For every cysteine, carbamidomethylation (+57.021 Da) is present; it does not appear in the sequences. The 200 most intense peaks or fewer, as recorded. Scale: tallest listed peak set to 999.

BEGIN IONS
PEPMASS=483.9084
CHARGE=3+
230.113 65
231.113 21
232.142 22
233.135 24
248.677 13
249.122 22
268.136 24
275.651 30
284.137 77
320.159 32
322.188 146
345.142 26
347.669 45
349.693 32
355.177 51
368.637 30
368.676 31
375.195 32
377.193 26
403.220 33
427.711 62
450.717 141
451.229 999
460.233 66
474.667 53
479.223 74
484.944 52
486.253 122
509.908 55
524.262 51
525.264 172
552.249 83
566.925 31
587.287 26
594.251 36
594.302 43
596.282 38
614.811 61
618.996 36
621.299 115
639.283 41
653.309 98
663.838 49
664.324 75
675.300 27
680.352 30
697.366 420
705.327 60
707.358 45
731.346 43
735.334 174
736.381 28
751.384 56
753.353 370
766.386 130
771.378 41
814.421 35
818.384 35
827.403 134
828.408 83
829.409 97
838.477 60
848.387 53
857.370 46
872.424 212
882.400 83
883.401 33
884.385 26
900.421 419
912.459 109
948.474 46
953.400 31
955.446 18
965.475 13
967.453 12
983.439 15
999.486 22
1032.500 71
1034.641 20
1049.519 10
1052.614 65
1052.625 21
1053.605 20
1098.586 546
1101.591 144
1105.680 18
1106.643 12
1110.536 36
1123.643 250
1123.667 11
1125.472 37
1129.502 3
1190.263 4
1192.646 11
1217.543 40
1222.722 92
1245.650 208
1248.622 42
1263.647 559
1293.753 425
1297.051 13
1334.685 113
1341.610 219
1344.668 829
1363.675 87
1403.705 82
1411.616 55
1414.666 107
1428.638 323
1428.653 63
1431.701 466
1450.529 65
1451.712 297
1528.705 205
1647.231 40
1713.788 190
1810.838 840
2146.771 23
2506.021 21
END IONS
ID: DAK[+86.0368]HTNFVEFR (prob. 0.90)
Error: -1.0 ppm; Intensity explained: 33%; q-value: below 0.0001; Protein match: AP-2 complex subunit sigma (Ap2s1, P62743); Position in protein: 43-53; Species: Mus musculus; Neutral mass: 1448.703 Da; Stretches of unproven order: F10-R11
Fragment ions:
275.65  y4^2+
320.16  b5^2+
322.19  y2
450.72  b7^2+
451.23  y3
525.26  y8^2+
621.30  b5-18
697.37  y5
735.33  b6-18
753.35  b6
872.42  a7
900.42  b7
912.46  y7
999.49  b8
1032.50  y8-17
1049.52  y8
1245.65  y9-18
1263.65  y9
1334.69  y10

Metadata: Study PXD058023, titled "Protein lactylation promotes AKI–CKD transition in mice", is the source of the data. The sample material stems from Mus musculus. Kidney tissue ground in liquid nitrogen and lysed in 8 M urea with deacetylase inhibitors (NAM, TSA). Proteins reduced with DTT, alkylated with iodoacetamide and digested with trypsin. Lactyl-lysine peptides enriched, analysed by LC-MS/MS on a timsTOF Pro. Sample details: material: kidney. Proteolytic enzyme: trypsin. The peptides were measured on timsTOF Pro. Charge deconvolution was applied to those fragments whose charge was readable.